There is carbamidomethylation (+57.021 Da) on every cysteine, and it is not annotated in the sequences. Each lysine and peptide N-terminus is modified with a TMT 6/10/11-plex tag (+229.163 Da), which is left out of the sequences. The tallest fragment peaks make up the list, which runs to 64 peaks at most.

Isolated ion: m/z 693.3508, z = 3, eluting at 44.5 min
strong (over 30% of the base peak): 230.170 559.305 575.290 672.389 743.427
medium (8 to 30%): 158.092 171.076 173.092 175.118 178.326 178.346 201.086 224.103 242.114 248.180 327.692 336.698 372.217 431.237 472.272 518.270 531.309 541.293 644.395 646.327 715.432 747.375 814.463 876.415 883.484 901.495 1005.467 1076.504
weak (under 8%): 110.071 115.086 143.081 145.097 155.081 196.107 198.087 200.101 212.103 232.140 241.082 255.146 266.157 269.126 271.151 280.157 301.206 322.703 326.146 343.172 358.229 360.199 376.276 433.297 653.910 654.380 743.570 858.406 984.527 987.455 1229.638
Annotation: 115.09 int AA-CO | 143.08 int AA | 145.10 int TA-CO | 155.08 int TA-H2O | 158.09 y1-NH3 | 173.09 int TA | 175.12 y1 | 200.10 int AQ | 201.09 int AE | 230.17 intact tag | 232.14 y2 | 301.21 b1 | 343.17 y3-NH3 | 358.23 b2 | 360.20 y3 | 431.24 y4 | 472.27 b3 | 518.27 y5 | 531.31 a4 | 541.29 b4-H2O | 559.31 b4 | 575.29 y6 | 644.40 a5 | 646.33 y7 | 654.38 b5-H2O | 672.39 b5 | 715.43 a6 | 743.43 b6 | 747.38 y8 | 814.46 b7 | 858.41 y9-H2O | 876.42 y9 | 883.48 b8-H2O | 901.50 b8 | 984.53 b9-H2O | 987.46 y10-H2O | 1005.47 y10 | 1076.50 y11
Assignment: AGNSLAASTAEETAGSAQGR
Confidence: near certain
PTMs: only the fixed ones; Formula: C80[13C]4H141N26[15N]O34; Mass error: +3.2 ppm; Cleavages seen: 19 of 19; Precursor neutral mass: 2077.031 Da

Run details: The sample is from Homo sapiens. The study screens proteins in lower extremity arteries from patients with type 2 diabetes and from non-diabetic controls to find therapeutic targets for diabetic vascular complications. Three diabetic and three control artery samples, obtained at amputation, were labelled with a 6-plex TMT and measured together in repeated injections. Experimental condition: material: lower extremity artery. Protease: trypsin. Data were collected with HCD fragmentation on TripleTOF 5600.